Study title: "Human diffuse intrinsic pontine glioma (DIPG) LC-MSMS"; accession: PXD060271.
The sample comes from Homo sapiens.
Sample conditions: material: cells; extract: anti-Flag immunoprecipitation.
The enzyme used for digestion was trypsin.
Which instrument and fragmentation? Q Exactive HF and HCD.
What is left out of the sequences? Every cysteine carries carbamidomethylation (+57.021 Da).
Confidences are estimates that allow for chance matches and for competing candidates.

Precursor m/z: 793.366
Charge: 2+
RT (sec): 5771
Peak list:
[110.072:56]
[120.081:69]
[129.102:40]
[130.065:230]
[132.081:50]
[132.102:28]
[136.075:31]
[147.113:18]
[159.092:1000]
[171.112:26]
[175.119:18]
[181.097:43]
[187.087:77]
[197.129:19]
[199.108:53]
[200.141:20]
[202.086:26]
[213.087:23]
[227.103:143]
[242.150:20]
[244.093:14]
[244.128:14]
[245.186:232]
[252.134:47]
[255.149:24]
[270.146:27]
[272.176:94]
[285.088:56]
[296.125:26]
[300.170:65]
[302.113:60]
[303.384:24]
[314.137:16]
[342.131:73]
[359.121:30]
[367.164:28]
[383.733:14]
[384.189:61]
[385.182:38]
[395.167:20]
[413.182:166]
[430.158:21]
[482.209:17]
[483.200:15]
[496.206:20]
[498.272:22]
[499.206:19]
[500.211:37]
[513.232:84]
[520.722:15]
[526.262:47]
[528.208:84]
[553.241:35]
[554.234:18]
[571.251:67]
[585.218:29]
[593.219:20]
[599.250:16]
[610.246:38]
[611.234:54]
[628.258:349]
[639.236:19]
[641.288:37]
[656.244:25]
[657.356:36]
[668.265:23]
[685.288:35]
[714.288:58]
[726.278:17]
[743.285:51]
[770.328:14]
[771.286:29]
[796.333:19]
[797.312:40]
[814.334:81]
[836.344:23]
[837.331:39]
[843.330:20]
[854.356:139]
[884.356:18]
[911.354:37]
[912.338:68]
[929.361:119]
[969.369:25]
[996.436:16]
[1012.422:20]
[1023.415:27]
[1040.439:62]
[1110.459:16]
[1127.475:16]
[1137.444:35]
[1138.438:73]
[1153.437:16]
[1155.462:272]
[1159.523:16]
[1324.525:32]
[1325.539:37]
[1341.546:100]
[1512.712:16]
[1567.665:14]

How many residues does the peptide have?
Number of residues: 13.

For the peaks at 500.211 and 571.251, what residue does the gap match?
Subtraction gives 71.040, which matches the residue mass of alanine (A) (71.037).

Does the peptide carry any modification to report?
None.

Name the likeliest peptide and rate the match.
WDPTANEDPEWIL (near certain)

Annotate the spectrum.
mz,ion
132.102,y1
245.186,y2
657.356,y5
302.113,b2
500.211,b4
571.251,b5
685.288,b6
814.334,b7
929.361,b8
1155.462,b10
1341.546,b11
482.209,b4-H2O
553.241,b5-H2O
668.265,b6-NH3
796.333,b7-H2O
797.312,b7-NH3
911.354,b8-H2O
912.338,b8-NH3
1137.444,b10-H2O
1138.438,b10-NH3
1324.525,b11-NH3
171.112,int PT-CO
181.097,int PT-H2O
199.108,int PT
213.087,int DP
227.103,int PE
244.093,int NE
252.134,int PTA-H2O
270.146,int PTA
272.176,int WI-CO
296.125,int DPT-H2O
300.170,int WI
314.137,int DPT
342.131,int EDP
359.121,int NED
384.189,int PTAN
413.182,int PEW
430.158,int ANED
513.232,int PTANE
526.262,int PEWI
528.208,int DPEW
628.258,int PTANED
159.092,Imm-W
1325.539,b11-NH3 iso1

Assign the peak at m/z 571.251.
That peak, m/z 571.251, is b5: the first 5 residues (WDPTA), charge 1+.